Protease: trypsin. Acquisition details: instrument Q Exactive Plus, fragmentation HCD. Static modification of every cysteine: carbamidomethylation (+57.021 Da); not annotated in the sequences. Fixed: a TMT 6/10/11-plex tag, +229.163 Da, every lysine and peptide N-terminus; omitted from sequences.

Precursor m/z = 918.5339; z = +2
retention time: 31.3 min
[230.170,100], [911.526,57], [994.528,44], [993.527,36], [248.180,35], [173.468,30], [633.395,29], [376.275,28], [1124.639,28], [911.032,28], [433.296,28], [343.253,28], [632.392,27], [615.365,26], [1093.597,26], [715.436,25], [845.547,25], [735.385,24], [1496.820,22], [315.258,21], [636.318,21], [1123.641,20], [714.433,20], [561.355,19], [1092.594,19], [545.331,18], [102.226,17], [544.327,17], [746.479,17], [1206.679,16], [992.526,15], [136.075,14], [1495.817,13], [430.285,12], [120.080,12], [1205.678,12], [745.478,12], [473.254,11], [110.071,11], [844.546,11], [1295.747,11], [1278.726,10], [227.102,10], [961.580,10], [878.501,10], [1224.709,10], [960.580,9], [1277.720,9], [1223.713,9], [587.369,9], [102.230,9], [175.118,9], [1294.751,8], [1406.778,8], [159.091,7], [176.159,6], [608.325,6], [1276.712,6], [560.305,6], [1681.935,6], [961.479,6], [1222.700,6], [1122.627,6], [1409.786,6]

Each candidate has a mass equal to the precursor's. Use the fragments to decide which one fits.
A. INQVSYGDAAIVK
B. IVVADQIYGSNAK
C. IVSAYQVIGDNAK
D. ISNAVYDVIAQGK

Candidate D: ISNAVYDVIAQGK.

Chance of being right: 99%
Fragment assignments:
ion	m/z
y1	376.28
y2	433.30
y3	561.36
y4	632.39
y5	745.48
y6	844.55
y8	1122.63
y11	1406.78
b1	343.25
b2	430.29
b3	544.33
b4	615.37
b5	714.43
b7	992.53
a1	315.26
a4	587.37
immonium Y	136.08
cleaved tag	230.17